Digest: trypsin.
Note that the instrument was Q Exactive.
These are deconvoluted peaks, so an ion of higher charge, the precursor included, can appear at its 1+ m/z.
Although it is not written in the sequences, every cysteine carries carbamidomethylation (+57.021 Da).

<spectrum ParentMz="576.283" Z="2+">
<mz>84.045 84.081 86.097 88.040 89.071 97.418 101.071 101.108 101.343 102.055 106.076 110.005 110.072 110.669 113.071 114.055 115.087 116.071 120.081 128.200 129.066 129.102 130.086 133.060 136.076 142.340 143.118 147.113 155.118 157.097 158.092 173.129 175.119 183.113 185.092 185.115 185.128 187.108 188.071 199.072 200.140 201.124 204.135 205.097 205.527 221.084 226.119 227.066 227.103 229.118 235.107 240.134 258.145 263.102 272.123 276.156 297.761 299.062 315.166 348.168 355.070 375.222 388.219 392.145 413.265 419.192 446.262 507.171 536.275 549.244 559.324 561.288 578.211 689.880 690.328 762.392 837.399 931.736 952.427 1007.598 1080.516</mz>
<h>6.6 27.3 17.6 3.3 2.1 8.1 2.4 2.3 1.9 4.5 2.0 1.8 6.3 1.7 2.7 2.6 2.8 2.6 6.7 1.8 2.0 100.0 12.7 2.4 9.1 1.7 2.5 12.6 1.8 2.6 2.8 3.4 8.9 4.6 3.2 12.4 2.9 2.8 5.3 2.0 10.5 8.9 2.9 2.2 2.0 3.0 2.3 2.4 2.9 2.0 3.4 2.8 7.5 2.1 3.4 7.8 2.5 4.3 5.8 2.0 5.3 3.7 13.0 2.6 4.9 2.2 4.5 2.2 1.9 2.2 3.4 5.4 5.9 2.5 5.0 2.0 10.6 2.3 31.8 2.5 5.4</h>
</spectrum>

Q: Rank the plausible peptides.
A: {"AKDFEDAVEK": "99%"}

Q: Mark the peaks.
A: 147.11 (y1); 276.16 (y2); 375.22 (y3); 446.26 (y4); 561.29 (y5); 690.33 (y6); 837.40 (y7); 952.43 (y8); 1080.52 (y9); 200.14 (b2); 315.17 (b3); 129.10 (y1-18); 130.09 (y1-17); 258.15 (y2-18); 183.11 (b2-17); 392.15 (int DFE); 507.17 (int DFED); 84.05 (imm. E-18); 84.08 (imm. K-17); 88.04 (imm. D); 101.11 (imm. K); 102.06 (imm. E); 120.08 (imm. F)

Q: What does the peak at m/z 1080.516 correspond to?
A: The ion at m/z 1080.516 is y9, corresponding to the last 9 residues (KDFEDAVEK), charge 1+.

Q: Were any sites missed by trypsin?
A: Yes, 1: after K2.

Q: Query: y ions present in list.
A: y1, y2, y3, y4, y5, y6, y7, y8 and y9.